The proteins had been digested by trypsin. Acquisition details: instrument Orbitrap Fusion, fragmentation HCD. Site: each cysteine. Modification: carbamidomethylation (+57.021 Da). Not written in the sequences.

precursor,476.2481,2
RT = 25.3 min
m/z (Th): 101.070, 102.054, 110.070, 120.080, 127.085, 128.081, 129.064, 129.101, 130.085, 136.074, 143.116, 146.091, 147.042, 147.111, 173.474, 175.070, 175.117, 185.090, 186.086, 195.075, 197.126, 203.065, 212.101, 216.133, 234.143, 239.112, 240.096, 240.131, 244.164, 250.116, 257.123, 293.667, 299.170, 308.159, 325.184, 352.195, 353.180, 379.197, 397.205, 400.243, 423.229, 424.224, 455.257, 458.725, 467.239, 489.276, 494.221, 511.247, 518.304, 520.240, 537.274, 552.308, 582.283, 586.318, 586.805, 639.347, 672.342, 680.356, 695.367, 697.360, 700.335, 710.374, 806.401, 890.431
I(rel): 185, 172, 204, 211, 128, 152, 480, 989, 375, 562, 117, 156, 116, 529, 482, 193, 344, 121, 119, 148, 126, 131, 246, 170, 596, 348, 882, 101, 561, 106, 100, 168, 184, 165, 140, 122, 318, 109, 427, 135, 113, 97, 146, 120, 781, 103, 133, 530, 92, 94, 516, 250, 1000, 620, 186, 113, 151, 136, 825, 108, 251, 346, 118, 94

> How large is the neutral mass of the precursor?
Subtract 1.00728 from the m/z and multiply the result by 2: 950.482 Da.

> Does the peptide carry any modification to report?
No modifications to list.

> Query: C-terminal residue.
K, lysine.

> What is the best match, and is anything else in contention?
QQLANYSK, 99%

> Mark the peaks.
y1+ at 147.111; y2+ at 234.143; y3+ at 397.205; y4+ at 511.247; y5+ at 582.283; y6+ at 695.367; b2+ at 257.123; y1-H2O+ at 129.101; y1-NH3+ at 130.085; y2-H2O+ at 216.133; y3-H2O+ at 379.197; y4-NH3+ at 494.221; y7-NH3+ at 806.401; b2-H2O+ at 239.112; b2-NH3+ at 240.096; b3-H2O+ at 352.195; b3-NH3+ at 353.180; b4-H2O+ at 423.229; b5-H2O+ at 537.274; b6-H2O+ at 700.335; a1+ at 101.070; parent-H2O++ at 467.239; AN internal at 186.086; LAN internal at 299.170; immonium Y at 136.074

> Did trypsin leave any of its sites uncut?
Missed cleavages: none.